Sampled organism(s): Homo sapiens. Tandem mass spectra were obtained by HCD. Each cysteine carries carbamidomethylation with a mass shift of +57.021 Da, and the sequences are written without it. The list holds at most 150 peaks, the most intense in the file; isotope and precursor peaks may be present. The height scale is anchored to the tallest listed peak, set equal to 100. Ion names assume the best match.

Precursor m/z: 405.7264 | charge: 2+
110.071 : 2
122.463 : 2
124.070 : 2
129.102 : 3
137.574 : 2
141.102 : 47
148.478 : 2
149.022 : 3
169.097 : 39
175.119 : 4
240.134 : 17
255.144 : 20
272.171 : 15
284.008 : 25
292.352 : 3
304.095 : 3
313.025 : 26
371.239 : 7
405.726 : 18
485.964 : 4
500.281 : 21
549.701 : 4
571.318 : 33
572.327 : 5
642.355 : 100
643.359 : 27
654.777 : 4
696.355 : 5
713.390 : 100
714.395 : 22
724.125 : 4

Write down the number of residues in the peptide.
8 amino acid residues.

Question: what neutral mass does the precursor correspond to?
809.438 Da, from (m/z − 1.00728) × 2.

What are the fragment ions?
713.390 (y7), 642.355 (y6), 141.102 (a2), 169.097 (b2), 571.318 (y5), 643.359 (y6 M+1), 714.395 (y7 M+1), 500.281 (y4), 255.144 (y2-NH3), 405.726 (parent++), 240.134 (b3), 272.171 (y2), 371.239 (y3), 175.119 (y1)

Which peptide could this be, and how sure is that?
PAAAEVPR (prob. 99%)